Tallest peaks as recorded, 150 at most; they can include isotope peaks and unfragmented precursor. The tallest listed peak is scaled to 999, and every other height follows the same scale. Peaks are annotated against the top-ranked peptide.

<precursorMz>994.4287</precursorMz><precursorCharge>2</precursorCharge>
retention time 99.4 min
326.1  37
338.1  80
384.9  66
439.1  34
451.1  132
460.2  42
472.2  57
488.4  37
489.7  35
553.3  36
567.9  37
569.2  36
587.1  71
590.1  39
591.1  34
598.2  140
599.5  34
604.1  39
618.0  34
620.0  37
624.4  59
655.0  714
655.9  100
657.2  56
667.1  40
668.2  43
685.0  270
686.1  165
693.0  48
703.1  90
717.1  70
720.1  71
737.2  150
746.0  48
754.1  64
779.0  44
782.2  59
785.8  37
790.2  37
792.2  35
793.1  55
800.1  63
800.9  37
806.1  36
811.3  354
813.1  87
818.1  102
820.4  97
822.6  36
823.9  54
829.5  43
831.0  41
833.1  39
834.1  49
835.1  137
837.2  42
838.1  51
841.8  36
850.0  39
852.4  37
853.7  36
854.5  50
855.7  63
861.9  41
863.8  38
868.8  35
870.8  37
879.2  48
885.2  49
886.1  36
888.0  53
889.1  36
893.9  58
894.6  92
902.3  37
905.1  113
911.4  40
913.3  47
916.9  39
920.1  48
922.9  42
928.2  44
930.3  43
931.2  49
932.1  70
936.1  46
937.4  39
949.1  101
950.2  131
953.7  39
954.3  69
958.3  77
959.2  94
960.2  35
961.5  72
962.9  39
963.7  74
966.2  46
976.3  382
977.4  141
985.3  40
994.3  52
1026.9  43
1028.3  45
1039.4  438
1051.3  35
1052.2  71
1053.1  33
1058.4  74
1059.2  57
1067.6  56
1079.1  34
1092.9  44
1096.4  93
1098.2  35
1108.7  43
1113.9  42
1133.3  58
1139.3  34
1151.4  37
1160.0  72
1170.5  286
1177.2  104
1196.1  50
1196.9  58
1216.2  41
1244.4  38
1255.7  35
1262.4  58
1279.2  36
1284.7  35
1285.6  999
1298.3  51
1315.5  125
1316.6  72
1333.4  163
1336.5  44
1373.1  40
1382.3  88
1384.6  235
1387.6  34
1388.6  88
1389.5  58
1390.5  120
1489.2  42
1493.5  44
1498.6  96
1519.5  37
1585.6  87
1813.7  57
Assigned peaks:
338.1: y2
451.1: y3
598.2: y4
655.0: y5
811.3: y7
1039.4: y8
1170.5: y9
1285.6: y10
1384.6: y11
1498.6: y12
1585.6: y13
894.6: y15++
604.1: b6
703.1: b7
818.1: b8
949.1: b9
1177.2: b10
1333.4: b12
1390.5: b13
1813.7: b16
737.2: y6-NH3
384.9: b4-H2O
472.2: b5-H2O
587.1: b6-NH3
685.0: b7-H2O
800.1: b8-H2O
931.2: b9-H2O
1315.5: b12-H2O
1519.5: b14-H2O
655.9: y5 iso1
800.9: b8-H2O iso1
1316.6: b12-H2O iso1
Possible peptides:
1. EASDSNVDMC[Nethylmaleimide]GVGFLYR | 99%
Elemental formula: C84H126N22O30S2
Calculated mass: 1986.8452 Da
Error: -1.2 ppm
Bonds covered: 13 of 16

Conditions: Cleaved with trypsin. Acquired on Orbitrap Fusion Lumos with CID. Fragments were measured at unit resolution, so match them within 0.5 m/z.